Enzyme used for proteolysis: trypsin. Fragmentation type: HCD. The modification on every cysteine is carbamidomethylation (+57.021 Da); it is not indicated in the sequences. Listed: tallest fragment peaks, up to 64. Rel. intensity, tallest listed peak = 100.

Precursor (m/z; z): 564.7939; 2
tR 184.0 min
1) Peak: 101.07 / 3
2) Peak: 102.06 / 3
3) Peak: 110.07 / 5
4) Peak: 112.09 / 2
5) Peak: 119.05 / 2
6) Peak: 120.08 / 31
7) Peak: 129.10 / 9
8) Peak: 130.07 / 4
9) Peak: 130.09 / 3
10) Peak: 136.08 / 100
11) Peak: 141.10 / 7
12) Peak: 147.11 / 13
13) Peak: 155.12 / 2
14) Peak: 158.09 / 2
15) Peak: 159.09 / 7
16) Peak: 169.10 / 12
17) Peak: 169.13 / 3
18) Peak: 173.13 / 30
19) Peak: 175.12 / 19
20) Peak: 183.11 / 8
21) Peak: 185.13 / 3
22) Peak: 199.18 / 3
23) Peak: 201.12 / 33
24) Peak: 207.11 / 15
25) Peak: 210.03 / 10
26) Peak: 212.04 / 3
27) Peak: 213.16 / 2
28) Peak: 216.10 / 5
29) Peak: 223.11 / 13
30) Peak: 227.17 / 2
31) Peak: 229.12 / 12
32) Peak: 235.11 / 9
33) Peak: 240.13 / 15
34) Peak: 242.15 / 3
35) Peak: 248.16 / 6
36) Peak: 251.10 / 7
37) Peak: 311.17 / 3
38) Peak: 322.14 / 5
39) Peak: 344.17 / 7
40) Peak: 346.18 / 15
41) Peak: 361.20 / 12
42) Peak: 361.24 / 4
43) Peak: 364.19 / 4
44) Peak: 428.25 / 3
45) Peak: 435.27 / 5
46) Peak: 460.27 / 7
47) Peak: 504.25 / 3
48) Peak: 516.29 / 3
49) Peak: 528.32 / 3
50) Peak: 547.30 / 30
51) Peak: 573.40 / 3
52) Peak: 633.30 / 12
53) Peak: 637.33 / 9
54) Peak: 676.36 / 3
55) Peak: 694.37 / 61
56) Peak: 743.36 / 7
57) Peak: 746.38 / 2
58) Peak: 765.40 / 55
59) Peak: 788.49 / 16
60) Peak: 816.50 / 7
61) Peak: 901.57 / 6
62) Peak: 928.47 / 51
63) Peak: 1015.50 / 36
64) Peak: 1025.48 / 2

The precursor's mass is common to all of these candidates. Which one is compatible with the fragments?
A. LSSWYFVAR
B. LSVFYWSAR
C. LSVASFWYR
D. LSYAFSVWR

LSYAFSVWR, candidate D.

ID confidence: 0.90
Identified fragments: [(175.12, "y1"), (361.20, "y2"), (460.27, "y3"), (547.30, "y4"), (694.37, "y5"), (765.40, "y6"), (928.47, "y7"), (1015.50, "y8"), (201.12, "b2"), (364.19, "b3"), (158.09, "y1-NH3"), (344.17, "y2-NH3"), (676.36, "y5-H2O"), (183.11, "b2-H2O"), (346.18, "b3-H2O"), (173.13, "a2"), (207.11, "internal-YA-CO"), (223.11, "internal-SY-CO"), (235.11, "internal-YA"), (251.10, "internal-SY"), (322.14, "internal-SYA"), (112.09, "imm(R-NH3)"), (120.08, "imm(F)"), (136.08, "imm(Y)"), (159.09, "imm(W)")]